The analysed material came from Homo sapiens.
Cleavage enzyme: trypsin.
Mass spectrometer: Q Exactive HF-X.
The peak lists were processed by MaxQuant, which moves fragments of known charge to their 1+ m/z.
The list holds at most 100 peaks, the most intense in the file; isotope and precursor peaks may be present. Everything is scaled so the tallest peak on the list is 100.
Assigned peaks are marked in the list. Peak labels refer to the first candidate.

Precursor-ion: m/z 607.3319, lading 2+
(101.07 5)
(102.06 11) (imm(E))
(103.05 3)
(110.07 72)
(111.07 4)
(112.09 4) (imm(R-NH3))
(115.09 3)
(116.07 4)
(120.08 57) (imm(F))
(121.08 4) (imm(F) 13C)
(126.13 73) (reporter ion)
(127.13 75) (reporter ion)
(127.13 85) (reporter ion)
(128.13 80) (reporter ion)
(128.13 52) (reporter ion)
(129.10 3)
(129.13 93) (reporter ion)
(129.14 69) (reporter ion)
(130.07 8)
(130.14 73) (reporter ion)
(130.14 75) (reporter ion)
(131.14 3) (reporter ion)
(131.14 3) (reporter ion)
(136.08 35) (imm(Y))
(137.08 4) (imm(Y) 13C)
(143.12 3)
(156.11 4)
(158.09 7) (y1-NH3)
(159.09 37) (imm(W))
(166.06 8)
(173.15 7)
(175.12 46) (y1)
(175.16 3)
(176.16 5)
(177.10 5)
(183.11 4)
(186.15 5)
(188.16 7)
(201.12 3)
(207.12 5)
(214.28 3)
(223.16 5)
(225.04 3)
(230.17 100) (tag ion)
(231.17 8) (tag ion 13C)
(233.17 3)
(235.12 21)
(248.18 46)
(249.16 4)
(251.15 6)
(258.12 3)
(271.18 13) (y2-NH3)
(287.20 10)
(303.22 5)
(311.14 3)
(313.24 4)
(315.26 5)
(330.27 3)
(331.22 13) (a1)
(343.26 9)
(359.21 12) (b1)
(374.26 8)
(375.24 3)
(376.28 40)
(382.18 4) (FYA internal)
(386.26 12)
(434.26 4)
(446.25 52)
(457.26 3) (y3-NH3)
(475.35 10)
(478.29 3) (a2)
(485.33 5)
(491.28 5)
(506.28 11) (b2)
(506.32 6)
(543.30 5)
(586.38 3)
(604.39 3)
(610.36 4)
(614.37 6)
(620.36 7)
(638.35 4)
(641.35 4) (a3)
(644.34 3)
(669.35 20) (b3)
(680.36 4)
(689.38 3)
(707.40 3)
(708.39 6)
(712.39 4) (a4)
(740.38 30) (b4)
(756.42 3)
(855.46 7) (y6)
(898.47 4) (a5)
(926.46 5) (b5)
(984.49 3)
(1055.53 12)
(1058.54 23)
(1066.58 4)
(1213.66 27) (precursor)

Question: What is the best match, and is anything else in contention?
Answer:
#1 (tmt)-EFYAWIR (confidence 0.95)

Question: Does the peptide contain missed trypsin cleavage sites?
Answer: Zero missed sites.

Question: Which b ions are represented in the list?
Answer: b1, b2, b3, b4 and b5.

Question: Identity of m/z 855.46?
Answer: At m/z 855.46: y6, corresponding to the last 6 residues (FYAWIR), charge 1+.